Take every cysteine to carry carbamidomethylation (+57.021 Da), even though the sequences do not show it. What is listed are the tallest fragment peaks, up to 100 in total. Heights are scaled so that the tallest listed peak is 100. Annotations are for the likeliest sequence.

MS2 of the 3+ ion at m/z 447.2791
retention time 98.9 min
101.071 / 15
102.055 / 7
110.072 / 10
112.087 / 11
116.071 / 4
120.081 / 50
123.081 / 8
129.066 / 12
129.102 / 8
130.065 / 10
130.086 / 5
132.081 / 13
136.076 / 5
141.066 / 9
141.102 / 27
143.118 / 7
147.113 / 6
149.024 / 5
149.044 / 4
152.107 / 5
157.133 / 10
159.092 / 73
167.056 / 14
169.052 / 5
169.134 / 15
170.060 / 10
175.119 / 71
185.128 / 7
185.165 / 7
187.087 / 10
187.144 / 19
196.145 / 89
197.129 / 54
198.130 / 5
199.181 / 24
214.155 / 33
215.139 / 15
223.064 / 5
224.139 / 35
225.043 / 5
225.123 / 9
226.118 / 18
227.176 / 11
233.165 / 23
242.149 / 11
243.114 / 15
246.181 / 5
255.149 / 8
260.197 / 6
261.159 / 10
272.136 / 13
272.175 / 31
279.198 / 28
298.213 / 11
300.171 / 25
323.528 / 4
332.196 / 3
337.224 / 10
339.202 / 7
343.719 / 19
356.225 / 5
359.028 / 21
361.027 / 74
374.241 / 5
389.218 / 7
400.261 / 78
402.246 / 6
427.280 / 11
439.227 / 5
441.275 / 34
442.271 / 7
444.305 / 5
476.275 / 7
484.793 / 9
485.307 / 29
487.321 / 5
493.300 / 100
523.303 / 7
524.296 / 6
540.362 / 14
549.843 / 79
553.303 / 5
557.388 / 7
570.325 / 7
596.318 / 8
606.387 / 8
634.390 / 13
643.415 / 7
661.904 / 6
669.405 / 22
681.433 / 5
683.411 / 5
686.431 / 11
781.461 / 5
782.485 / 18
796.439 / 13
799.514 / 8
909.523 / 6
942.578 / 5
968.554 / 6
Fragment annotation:
y(7)++: 493.300
y(8)++: 549.843
y(6)++: 400.261
imm. W: 159.092
y(1): 175.119
b(2)-H2O: 224.139
prec-H2O+++: 441.275
a(2): 214.155
internal-LW-CO: 272.175
y(4)++: 279.198
internal-LW: 300.171
internal-LL-CO: 199.181
y(5)-NH3: 669.405
y(5)++: 343.719
y(6)-NH3: 782.485
a(1): 101.071
y(4)-NH3: 540.362
imm. R-NH3: 112.087
internal-LL: 227.176
y(3)-NH3: 427.280
b(2): 242.149
y(5): 686.431
b(3)-H2O: 337.224
b(2)-NH3: 225.123
y(9)++: 606.387
y(6): 799.514
y(4): 557.388
imm. E: 102.055
b(4)-H2O: 523.303
y(3): 444.305
Proposed peptide: QLLWLELLRR [0.99]
Elemental formula: C63H106N18O14 | Calculated mass: 1338.8136 Da | Bond coverage: 8 of 9 | Protein match: Proline dehydrogenase 1, mitochondrial (PRODH, O43272) | Order not shown by the fragments: L8-R9

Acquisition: The sample material stems from Homo sapiens. Digestion was done with trypsin. The spectra were recorded with HCD fragmentation.